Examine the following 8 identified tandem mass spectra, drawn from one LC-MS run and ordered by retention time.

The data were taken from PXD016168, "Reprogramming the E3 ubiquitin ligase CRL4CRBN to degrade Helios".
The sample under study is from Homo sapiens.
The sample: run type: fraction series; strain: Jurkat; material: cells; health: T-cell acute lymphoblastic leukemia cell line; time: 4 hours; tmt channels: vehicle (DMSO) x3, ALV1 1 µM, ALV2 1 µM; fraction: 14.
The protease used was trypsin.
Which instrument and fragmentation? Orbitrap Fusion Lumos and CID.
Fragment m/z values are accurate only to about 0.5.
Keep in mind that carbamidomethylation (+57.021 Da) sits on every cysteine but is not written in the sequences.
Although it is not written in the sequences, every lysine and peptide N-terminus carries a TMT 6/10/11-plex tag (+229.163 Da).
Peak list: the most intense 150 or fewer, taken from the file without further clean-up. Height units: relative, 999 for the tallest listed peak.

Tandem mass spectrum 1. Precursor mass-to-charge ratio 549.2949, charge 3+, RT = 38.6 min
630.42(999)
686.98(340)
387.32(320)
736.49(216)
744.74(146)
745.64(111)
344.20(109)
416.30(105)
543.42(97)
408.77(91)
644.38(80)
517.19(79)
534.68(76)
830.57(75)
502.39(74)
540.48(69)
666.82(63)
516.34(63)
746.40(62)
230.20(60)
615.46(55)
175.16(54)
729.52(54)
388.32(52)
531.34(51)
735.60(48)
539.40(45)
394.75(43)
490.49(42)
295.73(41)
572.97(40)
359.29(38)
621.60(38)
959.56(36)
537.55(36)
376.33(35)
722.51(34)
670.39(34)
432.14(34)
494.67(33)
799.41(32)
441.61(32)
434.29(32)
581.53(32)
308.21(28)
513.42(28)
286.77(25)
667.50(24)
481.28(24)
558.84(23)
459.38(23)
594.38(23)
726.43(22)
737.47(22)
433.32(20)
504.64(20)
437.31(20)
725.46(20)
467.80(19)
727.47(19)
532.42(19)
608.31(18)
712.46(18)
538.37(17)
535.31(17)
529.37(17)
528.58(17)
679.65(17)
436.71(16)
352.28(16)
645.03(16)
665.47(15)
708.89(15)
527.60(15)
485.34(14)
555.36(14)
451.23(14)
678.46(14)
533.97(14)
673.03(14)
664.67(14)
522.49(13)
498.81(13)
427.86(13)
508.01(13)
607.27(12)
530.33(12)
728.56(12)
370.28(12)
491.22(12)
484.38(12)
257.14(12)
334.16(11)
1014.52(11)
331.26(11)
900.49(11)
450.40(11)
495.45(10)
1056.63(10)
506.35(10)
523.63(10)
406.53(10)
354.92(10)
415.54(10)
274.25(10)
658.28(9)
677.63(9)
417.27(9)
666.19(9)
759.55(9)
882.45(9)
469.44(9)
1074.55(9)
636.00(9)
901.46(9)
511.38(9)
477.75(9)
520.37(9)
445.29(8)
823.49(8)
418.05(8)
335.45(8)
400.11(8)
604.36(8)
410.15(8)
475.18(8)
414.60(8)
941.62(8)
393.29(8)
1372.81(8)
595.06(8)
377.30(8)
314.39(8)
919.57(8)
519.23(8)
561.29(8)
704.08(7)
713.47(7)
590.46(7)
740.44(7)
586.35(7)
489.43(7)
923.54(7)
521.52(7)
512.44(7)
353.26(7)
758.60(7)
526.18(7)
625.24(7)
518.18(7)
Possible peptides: {"EGRDETNLDLVR": "99%"}
PTMs: only the fixed ones
Chemical formula: C65[13C]4H117N20[15N]O25
Calculated mass: 1644.8634 Da
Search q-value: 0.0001
Protein: DNA repair endonuclease XPF (ERCC4, Q92889)
Peak annotations:
m/z 630.42: b9²⁺
m/z 686.98: b10²⁺
m/z 387.32: y3
m/z 736.49: b11²⁺
m/z 344.20: b4²⁺
m/z 416.30: b2
m/z 543.42: precursor-H2O³⁺
m/z 408.77: b5²⁺
m/z 644.38: y11²⁺
m/z 830.57: y7
m/z 502.39: y4
m/z 516.34: b7²⁺
m/z 615.46: y5
m/z 175.16: y1
m/z 729.52: y6
m/z 572.97: b8²⁺
m/z 359.29: b1
m/z 959.56: y8
m/z 670.39: b4-NH3
m/z 799.41: b5-NH3
m/z 286.77: b3²⁺
m/z 459.38: b6²⁺
m/z 417.27: b2+i

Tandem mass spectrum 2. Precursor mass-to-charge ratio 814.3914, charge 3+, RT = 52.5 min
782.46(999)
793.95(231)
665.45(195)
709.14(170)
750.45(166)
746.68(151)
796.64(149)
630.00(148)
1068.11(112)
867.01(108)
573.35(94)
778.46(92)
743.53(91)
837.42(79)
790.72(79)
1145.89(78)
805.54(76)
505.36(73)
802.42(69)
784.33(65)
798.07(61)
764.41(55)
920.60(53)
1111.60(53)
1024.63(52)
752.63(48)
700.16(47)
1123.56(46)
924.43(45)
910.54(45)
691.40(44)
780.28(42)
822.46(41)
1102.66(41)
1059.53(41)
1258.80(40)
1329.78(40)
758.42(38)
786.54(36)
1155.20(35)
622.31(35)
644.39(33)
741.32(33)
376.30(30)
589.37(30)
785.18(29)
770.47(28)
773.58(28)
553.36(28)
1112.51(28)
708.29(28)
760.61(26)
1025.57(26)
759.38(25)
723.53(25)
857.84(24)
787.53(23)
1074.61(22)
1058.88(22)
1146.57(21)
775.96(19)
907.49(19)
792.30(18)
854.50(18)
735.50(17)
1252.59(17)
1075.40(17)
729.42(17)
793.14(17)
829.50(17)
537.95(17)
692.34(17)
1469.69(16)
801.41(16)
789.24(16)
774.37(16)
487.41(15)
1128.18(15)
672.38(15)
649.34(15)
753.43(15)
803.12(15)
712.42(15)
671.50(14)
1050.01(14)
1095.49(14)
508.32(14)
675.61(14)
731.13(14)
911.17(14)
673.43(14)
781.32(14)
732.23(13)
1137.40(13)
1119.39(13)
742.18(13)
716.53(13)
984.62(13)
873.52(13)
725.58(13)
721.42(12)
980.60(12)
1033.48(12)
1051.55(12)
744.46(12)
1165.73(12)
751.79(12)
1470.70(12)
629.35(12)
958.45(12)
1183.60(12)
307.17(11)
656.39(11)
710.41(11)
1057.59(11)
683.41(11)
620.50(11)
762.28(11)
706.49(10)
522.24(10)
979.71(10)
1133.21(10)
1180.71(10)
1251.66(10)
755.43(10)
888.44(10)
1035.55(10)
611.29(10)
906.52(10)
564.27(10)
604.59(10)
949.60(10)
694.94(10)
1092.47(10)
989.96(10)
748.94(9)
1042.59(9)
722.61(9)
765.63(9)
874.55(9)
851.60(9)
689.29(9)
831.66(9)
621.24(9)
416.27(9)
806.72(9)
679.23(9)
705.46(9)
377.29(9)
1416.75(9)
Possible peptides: {"SVSTSSPAGAAIASTSGASNNSSSN": "90%"}
PTMs: only the fixed ones
Chemical formula: C93[13C]4H162N29[15N]O43
Calculated mass: 2440.1517 Da
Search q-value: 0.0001
Protein: Serine/threonine-protein kinase tousled-like 2 (TLK2, Q86UE8)
Peak annotations:
m/z 793.95: b16-H2O²⁺
m/z 665.45: b13²⁺
m/z 709.14: b14²⁺ or y7
m/z 750.45: b15-H2O²⁺ or a6
m/z 630.00: b12²⁺
m/z 1068.11: b22²⁺
m/z 867.01: b18²⁺
m/z 573.35: b11²⁺
m/z 778.46: b6
m/z 837.42: y9
m/z 1111.60: b23²⁺
m/z 1024.63: b21²⁺
m/z 924.43: y10
m/z 780.28: y8
m/z 1258.80: b12
m/z 1329.78: b13
m/z 1155.20: b24²⁺
m/z 622.31: y6
m/z 376.30: y4-H2O
m/z 1074.61: b10
m/z 781.32: y8+i
m/z 377.29: y4-H2O+i

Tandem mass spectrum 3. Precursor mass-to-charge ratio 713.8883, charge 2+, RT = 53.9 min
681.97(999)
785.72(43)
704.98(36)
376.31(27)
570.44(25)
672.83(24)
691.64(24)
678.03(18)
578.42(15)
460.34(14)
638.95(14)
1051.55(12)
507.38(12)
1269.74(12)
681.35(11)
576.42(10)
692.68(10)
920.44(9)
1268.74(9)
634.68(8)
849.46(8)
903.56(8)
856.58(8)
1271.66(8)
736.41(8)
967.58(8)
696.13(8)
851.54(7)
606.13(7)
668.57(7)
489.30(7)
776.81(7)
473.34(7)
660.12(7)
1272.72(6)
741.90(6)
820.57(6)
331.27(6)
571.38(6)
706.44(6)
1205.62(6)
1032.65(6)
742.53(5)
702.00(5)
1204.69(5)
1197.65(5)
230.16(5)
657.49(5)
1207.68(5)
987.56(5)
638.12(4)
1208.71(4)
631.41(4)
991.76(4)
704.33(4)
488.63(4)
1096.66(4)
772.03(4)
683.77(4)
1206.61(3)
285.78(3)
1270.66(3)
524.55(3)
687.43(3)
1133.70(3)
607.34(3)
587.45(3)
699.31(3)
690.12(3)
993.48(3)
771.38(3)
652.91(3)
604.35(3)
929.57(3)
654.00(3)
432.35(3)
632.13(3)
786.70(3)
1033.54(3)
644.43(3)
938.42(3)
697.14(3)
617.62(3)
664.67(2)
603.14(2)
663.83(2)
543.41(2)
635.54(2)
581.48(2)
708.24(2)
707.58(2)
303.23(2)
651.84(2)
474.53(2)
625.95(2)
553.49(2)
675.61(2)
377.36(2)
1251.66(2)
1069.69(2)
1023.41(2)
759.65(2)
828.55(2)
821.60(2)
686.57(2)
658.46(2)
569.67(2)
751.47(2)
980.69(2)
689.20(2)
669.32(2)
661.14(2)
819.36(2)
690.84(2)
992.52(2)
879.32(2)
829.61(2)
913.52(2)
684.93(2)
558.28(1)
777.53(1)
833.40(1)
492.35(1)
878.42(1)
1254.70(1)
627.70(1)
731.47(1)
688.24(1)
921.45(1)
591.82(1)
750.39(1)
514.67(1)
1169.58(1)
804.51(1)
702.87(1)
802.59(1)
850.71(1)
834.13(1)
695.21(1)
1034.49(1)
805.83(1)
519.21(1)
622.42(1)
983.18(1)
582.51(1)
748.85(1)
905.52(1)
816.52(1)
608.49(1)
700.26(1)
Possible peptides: {"TEM(ox)EIAMK": "90%"}
PTMs: oxidation on M3
Chemical formula: C55[13C]8H109N11[15N]2O19S2
Calculated mass: 1425.7613 Da
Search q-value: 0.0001
Protein: RUN and FYVE domain-containing protein 1 (RUFY1, Q96T51)
Peak annotations:
m/z 704.98: precursor-H2O²⁺
m/z 376.31: y1
m/z 691.64: y4
m/z 692.68: y4+i
m/z 377.36: y1+i

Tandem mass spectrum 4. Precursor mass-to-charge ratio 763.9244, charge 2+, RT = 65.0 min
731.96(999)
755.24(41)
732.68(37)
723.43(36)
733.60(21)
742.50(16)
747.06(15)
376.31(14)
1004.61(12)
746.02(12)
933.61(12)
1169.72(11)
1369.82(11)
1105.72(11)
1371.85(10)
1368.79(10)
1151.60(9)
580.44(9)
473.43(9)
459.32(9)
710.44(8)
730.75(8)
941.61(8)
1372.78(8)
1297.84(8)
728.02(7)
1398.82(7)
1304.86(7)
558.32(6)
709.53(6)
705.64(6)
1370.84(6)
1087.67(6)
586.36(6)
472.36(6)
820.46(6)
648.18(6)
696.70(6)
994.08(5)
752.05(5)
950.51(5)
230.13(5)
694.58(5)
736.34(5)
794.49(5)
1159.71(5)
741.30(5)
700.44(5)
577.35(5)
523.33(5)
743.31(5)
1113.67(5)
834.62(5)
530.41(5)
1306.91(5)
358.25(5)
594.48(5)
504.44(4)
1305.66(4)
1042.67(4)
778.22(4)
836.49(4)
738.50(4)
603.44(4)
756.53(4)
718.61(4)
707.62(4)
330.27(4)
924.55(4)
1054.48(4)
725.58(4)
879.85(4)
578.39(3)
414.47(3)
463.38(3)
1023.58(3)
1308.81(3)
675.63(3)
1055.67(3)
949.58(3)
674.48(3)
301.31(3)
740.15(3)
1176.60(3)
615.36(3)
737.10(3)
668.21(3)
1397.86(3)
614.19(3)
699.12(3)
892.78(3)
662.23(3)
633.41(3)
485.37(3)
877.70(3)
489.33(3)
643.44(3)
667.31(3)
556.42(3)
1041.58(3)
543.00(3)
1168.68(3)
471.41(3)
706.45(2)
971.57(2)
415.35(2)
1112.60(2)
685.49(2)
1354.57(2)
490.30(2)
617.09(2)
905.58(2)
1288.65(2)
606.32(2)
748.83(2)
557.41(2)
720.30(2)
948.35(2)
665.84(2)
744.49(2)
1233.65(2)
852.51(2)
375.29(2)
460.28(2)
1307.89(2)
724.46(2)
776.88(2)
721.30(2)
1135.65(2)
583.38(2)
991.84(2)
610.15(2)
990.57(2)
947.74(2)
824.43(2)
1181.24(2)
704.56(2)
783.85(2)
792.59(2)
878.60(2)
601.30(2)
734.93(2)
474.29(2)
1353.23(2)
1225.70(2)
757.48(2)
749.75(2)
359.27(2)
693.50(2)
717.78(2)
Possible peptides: {"QNNFSLAM(ox)K": "90%"}
PTMs: oxidation on M8
Chemical formula: C61[13C]8H113N15[15N]2O19S
Calculated mass: 1525.8328 Da
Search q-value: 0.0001
Protein: DNA-dependent protein kinase catalytic subunit (PRKDC, P78527)
Peak annotations:
m/z 755.24: precursor-H2O²⁺

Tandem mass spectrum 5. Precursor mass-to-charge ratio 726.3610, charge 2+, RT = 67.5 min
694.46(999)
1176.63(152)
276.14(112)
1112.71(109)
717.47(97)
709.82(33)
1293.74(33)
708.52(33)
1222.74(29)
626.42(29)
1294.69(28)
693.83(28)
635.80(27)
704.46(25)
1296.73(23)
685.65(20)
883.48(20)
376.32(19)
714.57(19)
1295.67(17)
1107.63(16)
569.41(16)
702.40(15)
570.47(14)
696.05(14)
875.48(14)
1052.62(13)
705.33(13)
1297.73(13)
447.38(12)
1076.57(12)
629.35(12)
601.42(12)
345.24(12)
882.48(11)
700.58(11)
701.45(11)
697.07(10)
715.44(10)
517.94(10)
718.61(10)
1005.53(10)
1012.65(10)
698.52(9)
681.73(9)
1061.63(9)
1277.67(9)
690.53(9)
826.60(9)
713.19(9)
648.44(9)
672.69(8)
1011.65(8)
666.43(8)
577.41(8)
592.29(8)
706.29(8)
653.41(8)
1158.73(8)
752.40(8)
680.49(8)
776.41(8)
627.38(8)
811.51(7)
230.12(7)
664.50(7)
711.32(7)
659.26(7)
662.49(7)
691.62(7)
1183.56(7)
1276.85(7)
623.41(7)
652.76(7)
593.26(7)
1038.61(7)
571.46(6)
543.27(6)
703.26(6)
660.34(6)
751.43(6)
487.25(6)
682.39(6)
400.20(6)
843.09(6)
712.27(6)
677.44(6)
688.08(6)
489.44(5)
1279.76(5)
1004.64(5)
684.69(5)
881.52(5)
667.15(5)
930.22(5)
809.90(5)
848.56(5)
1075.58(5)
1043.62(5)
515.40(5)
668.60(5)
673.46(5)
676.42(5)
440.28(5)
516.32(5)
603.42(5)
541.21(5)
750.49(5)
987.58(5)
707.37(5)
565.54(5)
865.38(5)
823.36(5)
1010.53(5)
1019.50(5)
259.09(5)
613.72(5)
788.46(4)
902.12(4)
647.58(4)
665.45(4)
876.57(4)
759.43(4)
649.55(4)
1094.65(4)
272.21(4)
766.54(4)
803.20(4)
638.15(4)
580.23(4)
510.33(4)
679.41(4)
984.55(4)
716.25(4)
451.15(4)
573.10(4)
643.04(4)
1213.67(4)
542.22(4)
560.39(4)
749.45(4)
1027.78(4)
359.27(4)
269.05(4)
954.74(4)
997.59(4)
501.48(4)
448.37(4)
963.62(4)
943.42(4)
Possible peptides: {"DGNIM(ox)VWDTR": "90%"}
PTMs: oxidation on M5
Chemical formula: C59[13C]4H99N16[15N]O20S
Calculated mass: 1450.7078 Da
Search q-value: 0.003
Protein: Denticleless protein homolog (DTL, Q9NZJ0)
Peak annotations:
m/z 1176.63: b8
m/z 276.14: y2
m/z 717.47: precursor-H2O²⁺

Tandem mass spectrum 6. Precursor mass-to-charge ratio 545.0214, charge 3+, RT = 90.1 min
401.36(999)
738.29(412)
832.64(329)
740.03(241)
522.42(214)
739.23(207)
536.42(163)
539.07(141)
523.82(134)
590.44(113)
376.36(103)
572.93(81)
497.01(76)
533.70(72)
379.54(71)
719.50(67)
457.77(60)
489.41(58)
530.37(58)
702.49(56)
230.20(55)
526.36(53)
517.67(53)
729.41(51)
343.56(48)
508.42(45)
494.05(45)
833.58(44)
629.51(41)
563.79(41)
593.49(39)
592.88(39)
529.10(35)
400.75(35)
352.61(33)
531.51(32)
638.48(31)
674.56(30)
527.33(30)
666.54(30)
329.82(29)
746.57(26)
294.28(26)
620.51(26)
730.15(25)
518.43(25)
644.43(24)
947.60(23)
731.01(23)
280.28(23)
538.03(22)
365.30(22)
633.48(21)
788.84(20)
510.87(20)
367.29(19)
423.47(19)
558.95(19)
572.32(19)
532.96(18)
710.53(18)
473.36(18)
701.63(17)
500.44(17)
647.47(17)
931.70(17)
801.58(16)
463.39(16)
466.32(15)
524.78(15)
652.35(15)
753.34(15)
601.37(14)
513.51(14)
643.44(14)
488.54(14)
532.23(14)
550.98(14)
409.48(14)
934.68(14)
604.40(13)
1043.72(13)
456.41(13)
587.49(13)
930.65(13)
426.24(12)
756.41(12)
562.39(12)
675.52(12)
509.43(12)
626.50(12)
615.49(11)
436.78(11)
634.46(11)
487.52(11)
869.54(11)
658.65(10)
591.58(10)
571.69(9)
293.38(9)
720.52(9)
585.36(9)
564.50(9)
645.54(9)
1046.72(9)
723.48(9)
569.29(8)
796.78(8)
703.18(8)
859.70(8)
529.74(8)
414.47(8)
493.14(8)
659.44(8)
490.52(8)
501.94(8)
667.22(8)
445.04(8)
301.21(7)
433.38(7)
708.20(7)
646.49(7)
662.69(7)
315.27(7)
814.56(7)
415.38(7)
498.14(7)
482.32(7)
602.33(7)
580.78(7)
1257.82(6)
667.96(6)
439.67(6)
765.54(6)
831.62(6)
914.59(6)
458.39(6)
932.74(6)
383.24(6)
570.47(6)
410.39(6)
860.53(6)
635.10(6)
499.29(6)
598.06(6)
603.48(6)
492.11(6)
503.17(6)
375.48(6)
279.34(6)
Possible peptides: {"KVDLETLK": "99%"}
PTMs: only the fixed ones
Chemical formula: C66[13C]12H136N13[15N]3O20
Calculated mass: 1632.0430 Da
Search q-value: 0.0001
Protein: Remodeling and spacing factor 1 (RSF1, Q96T23)
Peak annotations:
m/z 401.36: b3²⁺
m/z 832.64: y5
m/z 522.42: b5²⁺
m/z 539.07: precursor-H2O³⁺
m/z 523.82: y7²⁺
m/z 590.44: y3
m/z 376.36: y1
m/z 572.93: b6²⁺
m/z 719.50: y4
m/z 457.77: b4²⁺
m/z 489.41: y2
m/z 702.49: y4-NH3
m/z 833.58: y5+i
m/z 629.51: b7²⁺
m/z 294.28: b1²⁺
m/z 947.60: y6
m/z 591.58: y3+i
m/z 720.52: y4+i
m/z 490.52: y2+i

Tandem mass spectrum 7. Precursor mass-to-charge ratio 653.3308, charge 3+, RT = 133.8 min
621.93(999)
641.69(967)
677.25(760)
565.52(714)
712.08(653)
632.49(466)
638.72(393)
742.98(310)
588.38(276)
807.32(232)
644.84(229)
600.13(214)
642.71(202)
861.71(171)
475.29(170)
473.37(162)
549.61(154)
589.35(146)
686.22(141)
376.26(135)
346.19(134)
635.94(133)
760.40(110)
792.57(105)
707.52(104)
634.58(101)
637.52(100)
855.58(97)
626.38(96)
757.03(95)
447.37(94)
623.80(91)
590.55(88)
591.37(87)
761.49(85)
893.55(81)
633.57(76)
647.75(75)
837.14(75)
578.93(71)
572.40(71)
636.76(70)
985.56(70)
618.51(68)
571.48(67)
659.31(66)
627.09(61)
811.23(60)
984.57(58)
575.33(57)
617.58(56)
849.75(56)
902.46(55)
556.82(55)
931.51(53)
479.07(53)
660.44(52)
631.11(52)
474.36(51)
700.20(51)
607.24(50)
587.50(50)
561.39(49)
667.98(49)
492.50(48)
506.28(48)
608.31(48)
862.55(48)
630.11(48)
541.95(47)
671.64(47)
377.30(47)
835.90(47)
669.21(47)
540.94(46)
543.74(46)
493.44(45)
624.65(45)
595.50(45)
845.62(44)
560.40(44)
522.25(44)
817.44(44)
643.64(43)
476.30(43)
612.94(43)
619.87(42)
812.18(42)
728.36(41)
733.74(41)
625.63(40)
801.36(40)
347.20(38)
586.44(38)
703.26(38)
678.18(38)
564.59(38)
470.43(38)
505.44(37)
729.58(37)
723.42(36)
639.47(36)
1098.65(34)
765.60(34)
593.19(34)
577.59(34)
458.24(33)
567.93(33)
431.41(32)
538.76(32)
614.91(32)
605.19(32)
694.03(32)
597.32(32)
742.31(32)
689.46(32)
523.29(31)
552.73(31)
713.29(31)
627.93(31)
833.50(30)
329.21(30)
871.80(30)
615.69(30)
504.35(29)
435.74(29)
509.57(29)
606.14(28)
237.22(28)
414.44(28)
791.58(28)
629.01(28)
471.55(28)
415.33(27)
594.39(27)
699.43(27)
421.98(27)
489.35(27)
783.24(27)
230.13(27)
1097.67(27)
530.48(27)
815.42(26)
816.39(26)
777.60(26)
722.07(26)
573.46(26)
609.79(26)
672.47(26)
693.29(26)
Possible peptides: {"YLTM(ox)DDLTTALEGNR": "99%"}
PTMs: oxidation on M4
Chemical formula: C80[13C]4H137N20[15N]O30S
Calculated mass: 1956.9665 Da
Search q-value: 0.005
Protein: Branched-chain-amino-acid aminotransferase, cytosolic (BCAT1, P54687)
Peak annotations:
m/z 641.69: b9-H2O²⁺
m/z 588.38: y5
m/z 807.32: b12²⁺
m/z 600.13: b8²⁺
m/z 475.29: y4
m/z 549.61: b7²⁺
m/z 686.22: b10²⁺
m/z 346.19: y3
m/z 760.40: y7
m/z 984.57: b6
m/z 506.28: b2
m/z 476.30: y4+i
m/z 1097.67: b7

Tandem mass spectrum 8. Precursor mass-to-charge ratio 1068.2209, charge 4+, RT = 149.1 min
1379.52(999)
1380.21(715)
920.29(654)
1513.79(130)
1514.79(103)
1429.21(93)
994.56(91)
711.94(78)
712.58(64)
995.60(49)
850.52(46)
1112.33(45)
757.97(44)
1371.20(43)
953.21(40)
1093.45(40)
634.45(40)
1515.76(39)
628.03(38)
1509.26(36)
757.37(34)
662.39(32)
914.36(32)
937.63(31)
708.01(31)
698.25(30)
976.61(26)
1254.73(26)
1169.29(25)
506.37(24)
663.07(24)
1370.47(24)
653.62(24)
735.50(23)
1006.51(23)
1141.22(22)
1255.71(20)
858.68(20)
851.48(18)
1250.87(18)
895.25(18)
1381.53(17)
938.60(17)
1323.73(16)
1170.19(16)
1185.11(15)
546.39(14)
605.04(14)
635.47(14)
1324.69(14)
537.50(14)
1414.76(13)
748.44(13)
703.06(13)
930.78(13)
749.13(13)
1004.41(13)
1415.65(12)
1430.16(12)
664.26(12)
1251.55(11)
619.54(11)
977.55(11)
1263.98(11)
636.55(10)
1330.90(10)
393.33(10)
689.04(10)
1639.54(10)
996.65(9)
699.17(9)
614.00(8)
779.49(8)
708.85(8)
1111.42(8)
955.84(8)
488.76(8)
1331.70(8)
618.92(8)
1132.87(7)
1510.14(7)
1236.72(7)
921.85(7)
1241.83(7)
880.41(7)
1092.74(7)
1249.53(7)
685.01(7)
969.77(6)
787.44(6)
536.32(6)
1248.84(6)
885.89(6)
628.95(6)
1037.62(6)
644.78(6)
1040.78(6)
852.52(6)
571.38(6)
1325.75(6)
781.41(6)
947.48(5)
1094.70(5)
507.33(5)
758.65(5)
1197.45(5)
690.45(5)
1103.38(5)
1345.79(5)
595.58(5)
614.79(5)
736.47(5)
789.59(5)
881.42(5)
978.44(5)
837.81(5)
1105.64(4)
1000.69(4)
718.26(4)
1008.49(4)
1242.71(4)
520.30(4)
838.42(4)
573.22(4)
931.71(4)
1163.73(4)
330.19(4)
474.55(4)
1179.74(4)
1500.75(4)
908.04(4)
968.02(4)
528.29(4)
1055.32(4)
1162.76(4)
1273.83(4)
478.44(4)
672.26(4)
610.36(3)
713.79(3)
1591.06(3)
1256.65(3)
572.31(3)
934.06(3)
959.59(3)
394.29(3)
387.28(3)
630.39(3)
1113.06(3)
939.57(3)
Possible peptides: {"YIQTDSGPYCVPCYDNTFANTCAECQQLIGHDSR": "98%"}
PTMs: only the fixed ones
Chemical formula: C177[13C]4H270N49[15N]O62S4
Calculated mass: 4268.8499 Da
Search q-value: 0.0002
Protein: Four and a half LIM domains protein 3 (FHL3, Q13643)
Peak annotations:
m/z 1379.52: y23²⁺
m/z 1513.79: b11
m/z 1514.79: b11+i
m/z 994.56: b7
m/z 995.60: b7+i
m/z 850.52: b5
m/z 634.45: b3
m/z 937.63: b6
m/z 976.61: b7-H2O
m/z 1254.73: b9
m/z 1169.29: y20²⁺
m/z 506.37: b2
m/z 735.50: b4
m/z 1255.71: b9+i
m/z 851.48: b5+i
m/z 938.60: b6+i
m/z 635.47: b3+i
m/z 977.55: b7-H2O+i
m/z 507.33: b2+i
m/z 736.47: b4+i